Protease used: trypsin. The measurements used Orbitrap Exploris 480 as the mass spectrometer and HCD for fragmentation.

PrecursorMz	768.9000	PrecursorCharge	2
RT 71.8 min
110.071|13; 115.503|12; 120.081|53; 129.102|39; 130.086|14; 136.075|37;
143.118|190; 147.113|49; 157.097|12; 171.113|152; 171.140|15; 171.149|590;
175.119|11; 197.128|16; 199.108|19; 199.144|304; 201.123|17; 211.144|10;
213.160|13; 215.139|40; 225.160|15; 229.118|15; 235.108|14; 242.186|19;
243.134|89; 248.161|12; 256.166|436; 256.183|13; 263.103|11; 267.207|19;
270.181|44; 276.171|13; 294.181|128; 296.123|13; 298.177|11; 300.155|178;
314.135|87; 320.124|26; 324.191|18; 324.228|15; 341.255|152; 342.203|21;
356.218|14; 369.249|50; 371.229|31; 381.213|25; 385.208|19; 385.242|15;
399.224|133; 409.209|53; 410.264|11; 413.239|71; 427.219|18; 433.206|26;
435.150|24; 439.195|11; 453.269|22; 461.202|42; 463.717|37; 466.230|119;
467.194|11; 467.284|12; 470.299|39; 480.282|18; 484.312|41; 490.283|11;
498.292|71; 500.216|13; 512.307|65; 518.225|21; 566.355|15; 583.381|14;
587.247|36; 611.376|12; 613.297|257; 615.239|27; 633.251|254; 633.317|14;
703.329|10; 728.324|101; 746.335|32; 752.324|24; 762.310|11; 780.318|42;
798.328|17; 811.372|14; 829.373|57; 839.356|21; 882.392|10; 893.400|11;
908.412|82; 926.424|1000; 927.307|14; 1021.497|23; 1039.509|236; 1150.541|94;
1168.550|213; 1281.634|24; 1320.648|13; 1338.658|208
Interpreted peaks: y1 +K at 147.113, y2 +F at 294.181, y3 +D at 409.209, y4 +G at 466.230, y5 +F at 613.297, y6 +D at 728.324, y7 +T at 829.373, y8 +P at 926.424, y8++ at 463.717, y9 +L at 1039.509, y10 +E at 1168.550, y11 +I at 1281.634, y12 +G at 1338.658, b2 +VV at 199.144, b3 +G at 256.166, b4 +I at 369.249, b5 +E at 498.292, b6 +L at 611.376, y1-H2O at 129.102, y1-NH3 at 130.086, y2-H2O at 276.171, y8-H2O at 908.412, y9-H2O at 1021.497, y10-H2O at 1150.541, y12-H2O at 1320.648, b5-H2O at 480.282, a2 at 171.149, a4 at 341.255, a5 at 470.299, a6 at 583.381, internal-GI-CO at 143.118, internal-VG at 157.097, internal-GI at 171.113, internal-PT at 199.108, internal-LP at 211.144, internal-IE-CO at 215.139, internal-DF-CO at 235.108, internal-IE at 243.134, internal-DF at 263.103, internal-VGI at 270.181, internal-PTD-H2O at 296.123, internal-GIE at 300.155, internal-PTD at 314.135, internal-DFG at 320.124, internal-IEL at 356.218, internal-VGIE at 399.224, internal-GIEL at 413.239, internal-LPTD at 427.219, internal-DFGD at 435.150, internal-IELP at 453.269, internal-PTDF at 461.202, internal-FGDF at 467.194, internal-PTDFG at 518.225, internal-PTDFGD at 633.251, imm. F at 120.081
Candidate sequences:
#1 VVGIELPTDFGDFK [0.99]
Mods: none | Calculated mass: 1535.7872 Da | Mass error: -1.1 ppm | Intensity explained: 87% | Stretches of unproven order: none